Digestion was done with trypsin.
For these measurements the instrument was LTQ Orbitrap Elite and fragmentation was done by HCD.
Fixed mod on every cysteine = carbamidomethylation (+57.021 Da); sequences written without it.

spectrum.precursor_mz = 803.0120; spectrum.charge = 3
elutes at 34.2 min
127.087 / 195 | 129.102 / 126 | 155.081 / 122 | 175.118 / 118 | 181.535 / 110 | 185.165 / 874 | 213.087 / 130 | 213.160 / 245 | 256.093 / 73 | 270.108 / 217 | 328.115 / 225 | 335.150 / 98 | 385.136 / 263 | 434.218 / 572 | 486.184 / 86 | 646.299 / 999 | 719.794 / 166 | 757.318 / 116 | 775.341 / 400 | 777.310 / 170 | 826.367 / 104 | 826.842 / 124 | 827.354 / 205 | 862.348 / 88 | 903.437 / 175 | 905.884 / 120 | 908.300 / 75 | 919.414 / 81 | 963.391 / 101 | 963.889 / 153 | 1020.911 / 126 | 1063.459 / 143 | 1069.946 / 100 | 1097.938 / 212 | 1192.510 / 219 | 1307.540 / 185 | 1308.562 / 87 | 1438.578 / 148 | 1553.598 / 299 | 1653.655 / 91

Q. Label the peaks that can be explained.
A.
* 175.118 = y(1) +R
* 335.150 = y(2) +C
* 434.218 = y(3) +V
* 646.299 = y(5) +PD
* 775.341 = y(6) +E
* 903.437 = y(7) +K
* 1063.459 = y(8) +C
* 1192.510 = y(9) +E
* 1307.540 = y(10) +D
* 1438.578 = y(11) +M
* 719.794 = y(11)²⁺
* 1553.598 = y(12) +D
* 777.310 = y(12)²⁺
* 826.842 = y(13)²⁺ +V
* 862.348 = y(14)²⁺ +A
* 905.884 = y(15)²⁺ +S
* 963.391 = y(16)²⁺ +D
* 1020.911 = y(17)²⁺ +D
* 1097.938 = y(19)²⁺ +GP
* 213.160 = b(2) +IV
* 185.165 = a(2)
* 127.087 = internal-GP-CO
* 155.081 = internal-GP
* 213.087 = internal-PD
* 270.108 = internal-GPD
* 328.115 = internal-PDD
* 385.136 = internal-GPDD
* 486.184 = internal-PDDSA
* 963.889 = y(16)²⁺+i

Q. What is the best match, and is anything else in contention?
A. {"IVGPDDSAVDMDECKEPDVCR": "99%"}

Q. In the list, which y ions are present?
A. y1, y2, y3, y5, y6, y7, y8, y9, y10, y11, y12, y13, y14, y15, y16, y17 and y19.

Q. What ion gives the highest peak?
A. m/z 646.299 represents y(5), namely the last 5 residues (PDVCR), charge 1+.

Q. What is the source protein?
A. Fibrillin-1 (Fbn1, Q61554), residues 2120 to 2140.